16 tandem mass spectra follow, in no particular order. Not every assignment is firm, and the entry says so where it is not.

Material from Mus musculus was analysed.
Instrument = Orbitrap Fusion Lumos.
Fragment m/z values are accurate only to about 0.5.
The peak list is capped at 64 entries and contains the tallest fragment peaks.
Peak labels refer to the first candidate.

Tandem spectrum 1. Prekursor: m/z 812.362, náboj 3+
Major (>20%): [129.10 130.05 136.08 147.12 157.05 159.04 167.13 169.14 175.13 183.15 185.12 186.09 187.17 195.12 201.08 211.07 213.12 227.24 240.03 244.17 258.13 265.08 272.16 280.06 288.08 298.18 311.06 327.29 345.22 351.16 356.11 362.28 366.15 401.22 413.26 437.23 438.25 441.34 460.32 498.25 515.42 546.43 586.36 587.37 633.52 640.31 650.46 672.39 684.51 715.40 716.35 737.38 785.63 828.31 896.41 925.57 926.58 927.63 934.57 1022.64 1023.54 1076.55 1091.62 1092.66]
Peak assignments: -
Proposed peptide: unidentified

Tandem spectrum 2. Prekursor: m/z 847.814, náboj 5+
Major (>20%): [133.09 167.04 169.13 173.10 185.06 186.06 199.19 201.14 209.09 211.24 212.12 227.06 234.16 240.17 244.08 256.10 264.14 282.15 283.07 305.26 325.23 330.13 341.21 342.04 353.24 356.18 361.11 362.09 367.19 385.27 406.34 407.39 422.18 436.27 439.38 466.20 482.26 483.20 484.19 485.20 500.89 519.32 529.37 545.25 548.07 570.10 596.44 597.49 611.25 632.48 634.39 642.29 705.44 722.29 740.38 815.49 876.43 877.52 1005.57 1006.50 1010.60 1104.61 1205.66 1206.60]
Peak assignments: -
Proposed peptide: unidentified

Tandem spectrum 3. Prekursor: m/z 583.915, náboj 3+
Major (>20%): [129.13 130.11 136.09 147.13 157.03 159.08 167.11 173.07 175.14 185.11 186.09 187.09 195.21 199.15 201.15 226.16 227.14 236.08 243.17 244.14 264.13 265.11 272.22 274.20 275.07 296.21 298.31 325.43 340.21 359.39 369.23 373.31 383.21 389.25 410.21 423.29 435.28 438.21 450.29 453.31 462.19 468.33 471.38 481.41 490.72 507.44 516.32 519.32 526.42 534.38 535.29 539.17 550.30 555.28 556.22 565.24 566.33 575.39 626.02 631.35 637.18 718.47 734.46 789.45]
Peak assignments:
* 175.14 = y1
* 274.20 = y2
* 516.32 = y4
* 631.35 = y5
* 718.47 = y6
* 789.45 = y7
* 359.39 = b6(2+)
* 481.41 = b8(2+)
* 167.11 = b2-98
Proposed peptide: S(+79.97)PSVEHDEASDLEVR (confidence 55%) or SPS(+79.97)VEHDEASDLEVR (confidence 40%)
Organism: Mus musculus

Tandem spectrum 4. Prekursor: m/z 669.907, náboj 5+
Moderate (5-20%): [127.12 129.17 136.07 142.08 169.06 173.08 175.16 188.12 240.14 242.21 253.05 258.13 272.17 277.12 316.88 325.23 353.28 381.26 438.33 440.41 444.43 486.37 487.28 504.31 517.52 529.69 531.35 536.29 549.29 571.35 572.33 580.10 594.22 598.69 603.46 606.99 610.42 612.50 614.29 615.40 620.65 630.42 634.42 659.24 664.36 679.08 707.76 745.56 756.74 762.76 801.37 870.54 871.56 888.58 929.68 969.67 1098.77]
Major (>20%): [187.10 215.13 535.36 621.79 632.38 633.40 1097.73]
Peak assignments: -
Proposed peptide: none found

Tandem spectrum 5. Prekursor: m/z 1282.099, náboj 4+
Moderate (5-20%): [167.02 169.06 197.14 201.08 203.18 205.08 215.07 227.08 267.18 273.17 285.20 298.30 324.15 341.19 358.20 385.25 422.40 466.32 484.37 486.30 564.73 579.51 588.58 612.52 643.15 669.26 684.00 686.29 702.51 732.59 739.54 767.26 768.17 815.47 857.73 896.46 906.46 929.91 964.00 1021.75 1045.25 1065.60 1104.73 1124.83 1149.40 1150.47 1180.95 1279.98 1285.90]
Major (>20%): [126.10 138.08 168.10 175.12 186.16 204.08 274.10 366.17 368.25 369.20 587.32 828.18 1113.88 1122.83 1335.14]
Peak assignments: -
Proposed peptide: unassigned

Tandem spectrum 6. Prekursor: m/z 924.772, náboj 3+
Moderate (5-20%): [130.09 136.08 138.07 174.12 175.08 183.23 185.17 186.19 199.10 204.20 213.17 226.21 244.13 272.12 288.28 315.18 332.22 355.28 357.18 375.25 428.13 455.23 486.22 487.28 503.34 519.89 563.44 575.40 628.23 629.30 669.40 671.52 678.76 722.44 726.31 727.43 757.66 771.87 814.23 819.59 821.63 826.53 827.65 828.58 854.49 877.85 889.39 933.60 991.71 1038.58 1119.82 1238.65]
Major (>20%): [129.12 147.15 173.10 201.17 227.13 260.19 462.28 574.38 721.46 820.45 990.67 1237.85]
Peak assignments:
* 147.15 = y1
* 260.19 = y2
* 375.25 = y3
* 503.34 = y4
* 574.38 = y5
* 721.46 = y6
* 820.45 = y7
* 933.60 = y8
* 990.67 = y9
* 201.17 = b2
* 827.65 = b14(2+)
* 129.12 = y1-18
* 173.10 = a2
* 1237.85 = y22-98(2+) or y21(2+)
* 575.40 = y5 isotope
* 722.44 = y6 isotope
* 821.63 = y7 isotope
* 991.71 = y9 isotope
Proposed peptide: SLPELDRDKSDS(+79.97)ETEGLVFAQDLK (confidence 45%) or SLPELDRDKS(+79.97)DSETEGLVFAQDLK (confidence 30%) or SLPELDRDKSDSET(+79.97)EGLVFAQDLK (confidence 15%) or S(+79.97)LPELDRDKSDSETEGLVFAQDLK (confidence 10%)
Organism: Mus musculus

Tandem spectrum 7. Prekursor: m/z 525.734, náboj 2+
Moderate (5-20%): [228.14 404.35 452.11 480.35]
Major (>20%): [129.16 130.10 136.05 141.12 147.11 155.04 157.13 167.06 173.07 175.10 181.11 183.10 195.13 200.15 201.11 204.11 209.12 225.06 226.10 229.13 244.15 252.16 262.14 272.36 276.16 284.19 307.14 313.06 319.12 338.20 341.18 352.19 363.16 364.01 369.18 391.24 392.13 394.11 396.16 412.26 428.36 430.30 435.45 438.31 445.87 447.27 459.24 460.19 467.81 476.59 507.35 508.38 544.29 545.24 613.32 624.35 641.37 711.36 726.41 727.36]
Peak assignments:
* 175.10 = y1
* 262.14 = y2
* 319.12 = y3
* 447.27 = y4
* 544.29 = y5
* 711.36 = y6
* 157.13 = y1-18
* 613.32 = y6-98
* 726.41 = y7-98
* 209.12 = b2-18
* 476.59 = parent-98(2+)
* 545.24 = y5 isotope
* 727.36 = y7-98 isotope
Proposed peptide: EPLS(+79.97)PQGSR (confidence 99%)
Explained intensity: 28%; Organism: Mus musculus

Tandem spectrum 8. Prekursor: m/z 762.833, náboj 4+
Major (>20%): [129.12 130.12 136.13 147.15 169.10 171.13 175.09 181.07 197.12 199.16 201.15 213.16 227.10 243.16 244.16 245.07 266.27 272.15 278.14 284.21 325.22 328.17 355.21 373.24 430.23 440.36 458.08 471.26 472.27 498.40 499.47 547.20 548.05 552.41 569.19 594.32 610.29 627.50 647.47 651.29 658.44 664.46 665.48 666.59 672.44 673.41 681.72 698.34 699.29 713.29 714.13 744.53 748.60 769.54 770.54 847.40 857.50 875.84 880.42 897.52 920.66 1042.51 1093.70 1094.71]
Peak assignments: -
Proposed peptide: no reliable match

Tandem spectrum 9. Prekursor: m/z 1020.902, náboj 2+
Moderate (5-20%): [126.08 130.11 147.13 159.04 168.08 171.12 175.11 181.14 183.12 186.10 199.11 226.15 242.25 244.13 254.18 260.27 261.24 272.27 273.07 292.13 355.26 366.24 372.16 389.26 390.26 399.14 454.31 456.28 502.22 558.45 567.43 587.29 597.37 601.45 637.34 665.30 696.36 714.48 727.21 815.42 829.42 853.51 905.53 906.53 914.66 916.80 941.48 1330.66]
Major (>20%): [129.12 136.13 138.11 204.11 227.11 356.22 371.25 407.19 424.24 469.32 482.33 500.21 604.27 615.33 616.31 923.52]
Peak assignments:
* 147.13 = y1
* 260.27 = y2
* 389.26 = y3
* 615.33 = y5
* 714.48 = y6
* 829.42 = y7
* 159.04 = b2
* 129.12 = y1-18
* 242.25 = y2-18
* 371.25 = y3-18
* 500.21 = y4-18
* 597.37 = y5-18
* 696.36 = y6-18
* 815.42 = a7
* 136.13 = Y immonium
* 372.16 = y3-18 isotope
* 616.31 = y5 isotope
Proposed peptide: SAYQDYDS(+79.97)DSDVPEELK (confidence 65%) or SAYQDYDSDS(+79.97)DVPEELK (confidence 15%) or SAYQDY(+79.97)DSDSDVPEELK (confidence 5%) or S(+79.97)AYQDYDSDSDVPEELK (confidence 5%)
Organism: Mus musculus

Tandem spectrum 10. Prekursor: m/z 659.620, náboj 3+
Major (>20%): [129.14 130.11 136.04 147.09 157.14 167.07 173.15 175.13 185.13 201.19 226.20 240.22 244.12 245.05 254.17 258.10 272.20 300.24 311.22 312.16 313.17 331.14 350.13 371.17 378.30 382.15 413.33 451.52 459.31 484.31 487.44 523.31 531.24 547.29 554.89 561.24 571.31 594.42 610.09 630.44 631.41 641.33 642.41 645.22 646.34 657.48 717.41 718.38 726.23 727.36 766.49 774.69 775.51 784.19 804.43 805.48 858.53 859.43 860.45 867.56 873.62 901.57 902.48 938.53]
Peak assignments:
* 147.09 = y1
* 331.14 = y3
* 630.44 = y6
* 717.41 = y7
* 804.43 = y8
* 901.57 = y9
* 451.52 = y9(2+)
* 784.19 = y15(2+)
* 867.56 = y16(2+)
* 244.12 = b2
* 645.22 = b5
* 766.49 = b14(2+)
* 129.14 = y1-18
* 547.29 = b5-98
* 631.41 = y6 isotope
* 718.38 = y7 isotope
* 805.48 = y8 isotope
* 902.48 = y9 isotope
Proposed peptide: KDS(+79.97)FSQESSPSSPSDLAK (confidence 90%) or KDSFS(+79.97)QESSPSSPSDLAK (confidence 5%)
Explained intensity: 35%; Organism: Mus musculus

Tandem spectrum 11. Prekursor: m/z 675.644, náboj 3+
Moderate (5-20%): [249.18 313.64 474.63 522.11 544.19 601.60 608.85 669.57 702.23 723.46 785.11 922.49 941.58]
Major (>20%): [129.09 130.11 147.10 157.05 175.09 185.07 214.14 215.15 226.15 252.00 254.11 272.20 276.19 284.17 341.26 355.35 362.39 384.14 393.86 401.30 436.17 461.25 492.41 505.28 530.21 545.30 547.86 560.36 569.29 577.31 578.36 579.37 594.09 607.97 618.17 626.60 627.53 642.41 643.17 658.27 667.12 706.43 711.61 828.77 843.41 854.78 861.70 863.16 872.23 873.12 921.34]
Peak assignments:
* 175.09 = y1
* 626.60 = y5
* 313.64 = y5(2+)
* 723.46 = y6
* 362.39 = y6(2+)
* 461.25 = y8(2+)
* 530.21 = y9(2+)
* 594.09 = y10(2+)
* 642.41 = y11(2+)
* 185.07 = b2
* 601.60 = b11(2+)
* 706.43 = y6-17
* 785.11 = y14-98(2+)
* 157.05 = a2 or y1-18
* 254.11 = b3-18 or y2-18
* 272.20 = y2 or b3
* 921.34 = y8 or y16(2+)
* 627.53 = y5 isotope
Proposed peptide: SPSSESS(+79.97)PQHPTPPTRPR (confidence 65%) or SPSSES(+79.97)SPQHPTPPTRPR (confidence 15%) or SPS(+79.97)SESSPQHPTPPTRPR (confidence 10%) or SPSS(+79.97)ESSPQHPTPPTRPR (confidence 5%)
Organism: Mus musculus

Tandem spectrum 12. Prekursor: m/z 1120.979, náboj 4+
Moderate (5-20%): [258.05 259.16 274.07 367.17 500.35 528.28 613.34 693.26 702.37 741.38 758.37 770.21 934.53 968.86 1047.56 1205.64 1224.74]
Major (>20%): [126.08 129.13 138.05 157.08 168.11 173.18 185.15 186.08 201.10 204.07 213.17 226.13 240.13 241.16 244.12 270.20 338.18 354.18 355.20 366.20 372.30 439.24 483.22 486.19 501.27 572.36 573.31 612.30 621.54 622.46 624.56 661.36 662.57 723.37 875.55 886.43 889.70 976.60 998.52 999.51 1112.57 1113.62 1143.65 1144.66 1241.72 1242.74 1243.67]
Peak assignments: -
Proposed peptide: no confident match

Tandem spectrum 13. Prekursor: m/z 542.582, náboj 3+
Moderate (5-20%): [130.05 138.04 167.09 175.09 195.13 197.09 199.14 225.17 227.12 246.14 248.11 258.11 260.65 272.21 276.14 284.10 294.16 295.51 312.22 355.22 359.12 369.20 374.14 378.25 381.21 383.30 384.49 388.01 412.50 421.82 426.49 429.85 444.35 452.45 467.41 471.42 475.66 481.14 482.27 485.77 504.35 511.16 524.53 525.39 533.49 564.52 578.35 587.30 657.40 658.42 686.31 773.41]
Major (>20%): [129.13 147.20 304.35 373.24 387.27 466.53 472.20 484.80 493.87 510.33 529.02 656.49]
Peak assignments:
* 147.20 = y1
* 276.14 = y2
* 373.24 = y3
* 472.20 = y4
* 587.30 = y5
* 294.16 = y5(2+)
* 378.25 = y7(2+)
* 225.17 = b2
* 381.21 = b3
* 304.35 = b5(2+)
* 484.80 = b8(2+)
* 493.87 = b13(3+)
* 129.13 = y1-18
* 355.22 = y3-18
* 686.31 = b6-18
* 773.41 = b7-98
* 387.27 = b7-98(2+)
* 471.42 = b9-98(2+)
* 529.02 = b10-98(2+)
* 197.09 = a2
* 374.14 = y3 isotope
Proposed peptide: SHREPPS(+79.97)PADVPEK (confidence 99%)
Explained intensity: 46%; Organism: Mus musculus

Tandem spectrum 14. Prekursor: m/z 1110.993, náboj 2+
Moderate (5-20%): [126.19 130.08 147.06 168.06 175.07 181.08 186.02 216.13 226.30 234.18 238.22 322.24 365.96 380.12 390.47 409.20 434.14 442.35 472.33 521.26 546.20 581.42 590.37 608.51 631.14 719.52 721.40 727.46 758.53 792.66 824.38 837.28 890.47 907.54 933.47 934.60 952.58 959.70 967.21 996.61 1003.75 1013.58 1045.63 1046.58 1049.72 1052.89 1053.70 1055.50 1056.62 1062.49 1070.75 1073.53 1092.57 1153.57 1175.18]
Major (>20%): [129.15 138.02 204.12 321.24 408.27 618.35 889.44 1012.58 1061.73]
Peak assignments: -
Proposed peptide: unassigned

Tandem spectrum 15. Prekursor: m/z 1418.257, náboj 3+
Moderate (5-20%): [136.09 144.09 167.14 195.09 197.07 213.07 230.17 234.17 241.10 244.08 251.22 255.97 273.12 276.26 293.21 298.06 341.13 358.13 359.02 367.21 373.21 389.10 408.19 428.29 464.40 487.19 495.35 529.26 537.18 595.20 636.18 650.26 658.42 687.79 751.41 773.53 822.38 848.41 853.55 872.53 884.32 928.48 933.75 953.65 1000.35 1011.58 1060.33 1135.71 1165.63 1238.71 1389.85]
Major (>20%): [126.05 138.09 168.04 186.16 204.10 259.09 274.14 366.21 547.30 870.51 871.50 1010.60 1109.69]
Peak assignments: -
Proposed peptide: unidentified

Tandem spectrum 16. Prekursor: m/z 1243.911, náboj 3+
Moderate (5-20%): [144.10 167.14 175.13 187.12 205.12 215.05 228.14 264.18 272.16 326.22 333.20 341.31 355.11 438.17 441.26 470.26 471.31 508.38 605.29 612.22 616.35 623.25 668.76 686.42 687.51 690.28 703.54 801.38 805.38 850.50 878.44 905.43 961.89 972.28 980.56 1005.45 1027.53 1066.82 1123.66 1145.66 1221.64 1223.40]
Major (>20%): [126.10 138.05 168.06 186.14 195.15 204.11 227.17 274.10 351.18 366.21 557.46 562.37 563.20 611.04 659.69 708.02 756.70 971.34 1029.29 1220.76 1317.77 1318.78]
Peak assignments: -
Proposed peptide: no peptide assigned